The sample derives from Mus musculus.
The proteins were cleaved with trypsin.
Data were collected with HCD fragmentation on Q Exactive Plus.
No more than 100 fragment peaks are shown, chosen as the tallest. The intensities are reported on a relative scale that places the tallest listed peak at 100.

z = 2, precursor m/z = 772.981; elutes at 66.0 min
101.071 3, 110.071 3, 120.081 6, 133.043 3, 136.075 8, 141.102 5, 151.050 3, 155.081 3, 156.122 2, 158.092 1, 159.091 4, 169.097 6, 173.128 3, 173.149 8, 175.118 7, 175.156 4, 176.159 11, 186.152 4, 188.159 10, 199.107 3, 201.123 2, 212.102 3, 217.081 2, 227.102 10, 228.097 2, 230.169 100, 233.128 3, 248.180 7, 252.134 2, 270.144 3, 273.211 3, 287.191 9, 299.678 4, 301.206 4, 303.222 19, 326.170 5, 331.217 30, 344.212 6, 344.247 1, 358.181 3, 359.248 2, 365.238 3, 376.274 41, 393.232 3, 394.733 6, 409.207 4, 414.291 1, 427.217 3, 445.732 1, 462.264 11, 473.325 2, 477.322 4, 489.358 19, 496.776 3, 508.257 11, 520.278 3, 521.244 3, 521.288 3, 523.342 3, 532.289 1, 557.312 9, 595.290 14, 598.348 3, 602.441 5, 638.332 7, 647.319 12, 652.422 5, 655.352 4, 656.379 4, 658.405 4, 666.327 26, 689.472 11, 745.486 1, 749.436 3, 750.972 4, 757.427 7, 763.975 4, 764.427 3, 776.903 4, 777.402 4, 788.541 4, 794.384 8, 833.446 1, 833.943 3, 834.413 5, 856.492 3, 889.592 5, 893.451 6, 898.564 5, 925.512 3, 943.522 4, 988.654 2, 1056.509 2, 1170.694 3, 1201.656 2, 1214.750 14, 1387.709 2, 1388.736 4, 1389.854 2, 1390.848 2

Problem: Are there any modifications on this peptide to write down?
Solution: Yes. Modification list: a TMT 6/10/11-plex tag on the N-terminus and a TMT 6/10/11-plex tag on K10.

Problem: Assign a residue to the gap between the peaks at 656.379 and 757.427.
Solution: The step is 101.048; threonine (T) has residue mass 101.048 and matches it.

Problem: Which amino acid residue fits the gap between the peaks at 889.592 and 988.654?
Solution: Here the gap is 99.062, a match for valine (V) with its residue mass of 99.068.

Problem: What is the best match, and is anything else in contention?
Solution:
1. [+229.1629]-TPEVTVSIIK[+229.1629] (0.99)

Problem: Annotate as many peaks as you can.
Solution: 230.169 tag ion, 303.222 a1, 326.170 internal-PEV, 331.217 b1, 359.248 y1-NH3, 376.274 y1, 427.217 internal-PEVT, 489.358 y2, 557.312 b3, 602.441 y3, 656.379 b4, 689.472 y4, 757.427 b5, 763.975 precursor-H2O²⁺, 788.541 y5, 856.492 b6, 889.592 y6, 925.512 b7-H2O, 943.522 b7, 988.654 y7, 1214.750 y9

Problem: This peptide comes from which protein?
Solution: U3 small nucleolar RNA-associated protein 15 homolog (Utp15, Q8C7V3), residues 389 to 398.